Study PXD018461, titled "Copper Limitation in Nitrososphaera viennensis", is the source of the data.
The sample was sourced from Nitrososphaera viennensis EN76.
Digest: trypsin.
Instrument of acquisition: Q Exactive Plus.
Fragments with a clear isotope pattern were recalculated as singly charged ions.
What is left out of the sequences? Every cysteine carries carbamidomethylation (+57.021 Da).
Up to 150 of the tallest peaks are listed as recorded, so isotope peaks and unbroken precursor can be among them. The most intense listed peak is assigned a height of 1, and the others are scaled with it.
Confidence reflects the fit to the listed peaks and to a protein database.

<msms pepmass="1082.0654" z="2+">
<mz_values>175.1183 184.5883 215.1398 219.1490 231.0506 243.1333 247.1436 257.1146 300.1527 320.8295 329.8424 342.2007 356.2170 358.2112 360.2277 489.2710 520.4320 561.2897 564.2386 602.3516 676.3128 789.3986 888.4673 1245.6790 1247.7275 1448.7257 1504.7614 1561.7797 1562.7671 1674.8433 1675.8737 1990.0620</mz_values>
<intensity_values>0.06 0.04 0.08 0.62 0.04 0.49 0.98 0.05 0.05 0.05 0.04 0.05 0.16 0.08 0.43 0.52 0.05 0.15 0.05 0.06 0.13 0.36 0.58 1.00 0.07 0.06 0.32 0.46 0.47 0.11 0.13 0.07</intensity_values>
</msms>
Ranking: {"FVLELGGSDPFIVLDDADLK": "very strong, 99%"}
Mods: none
Calculated mass: 2162.1147 Da
Share of listed intensity explained: 85%
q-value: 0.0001
Protein match: Succinate-semialdehyde dehydrogenase (gabD, A0A060HQR8)
Species: Nitrososphaera viennensis
Labelled peaks: 1245.6790 = y11 | 247.1436 = b2 | 219.1490 = a2 | 888.4673 = y8 | 489.2710 = b4 | 243.1333 = internal LE | 1561.7797 = y15 | 360.2277 = b3 | 789.3986 = y7 | 1504.7614 = y14 | 356.2170 = internal LEL | 561.2897 = y5 | 676.3128 = y6 | 1674.8433 = y16 | 215.1398 = internal LE-CO | 358.2112 = internal PFI | 602.3516 = b5 | 300.1527 = internal ELG | 342.2007 = internal VLE